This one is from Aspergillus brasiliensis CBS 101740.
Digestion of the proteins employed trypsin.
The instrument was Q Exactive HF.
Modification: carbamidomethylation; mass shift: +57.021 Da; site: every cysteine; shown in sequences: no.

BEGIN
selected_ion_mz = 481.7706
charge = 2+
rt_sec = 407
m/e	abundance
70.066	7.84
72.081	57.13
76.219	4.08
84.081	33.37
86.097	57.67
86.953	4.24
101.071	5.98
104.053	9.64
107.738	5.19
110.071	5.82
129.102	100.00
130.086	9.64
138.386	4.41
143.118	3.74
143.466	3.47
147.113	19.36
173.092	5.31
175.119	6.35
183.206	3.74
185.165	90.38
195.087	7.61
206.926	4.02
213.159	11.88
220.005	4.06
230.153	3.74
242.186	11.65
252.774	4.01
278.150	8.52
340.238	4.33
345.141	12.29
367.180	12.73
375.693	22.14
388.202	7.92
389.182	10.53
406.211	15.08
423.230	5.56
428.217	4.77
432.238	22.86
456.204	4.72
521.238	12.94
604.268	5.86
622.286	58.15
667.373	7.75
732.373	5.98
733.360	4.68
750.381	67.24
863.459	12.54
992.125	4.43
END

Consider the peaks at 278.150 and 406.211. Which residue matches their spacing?
A difference of 128.061 is observed; it matches glutamine (Q), residue mass 128.059.

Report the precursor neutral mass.
M = (m/z − 1.00728) × 2 = 961.527 Da.

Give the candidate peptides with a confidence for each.
1) VLKTDQMK 99%

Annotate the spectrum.
72.081: imm. V, 84.081: imm. K-NH3, 86.097: imm. L/I, 101.071: imm. Q, 104.053: imm. M, 129.102: y1-H2O, 130.086: y1-NH3, 147.113: y1, 185.165: a2, 213.159: b2, 242.186: internal LK, 278.150: y2, 345.141: internal TDQ, 367.180: y6-NH3 2+, 375.693: y6 2+, 388.202: y3-H2O, 389.182: y3-NH3, 406.211: y3, 423.230: y7-H2O 2+, 432.238: y7 2+, 521.238: y4, 604.268: y5-H2O, 622.286: y5, 667.373: b6-H2O, 732.373: y6-H2O, 733.360: y6-NH3, 750.381: y6, 863.459: y7

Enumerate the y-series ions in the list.
y1, y2, y3, y4, y5, y6 and y7.

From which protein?
RNA helicase (ASPBRDRAFT_378472, A0A1L9UVV3), residues 128 to 135.

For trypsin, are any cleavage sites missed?
The missed-cleavage count is 1, with no cut after K3.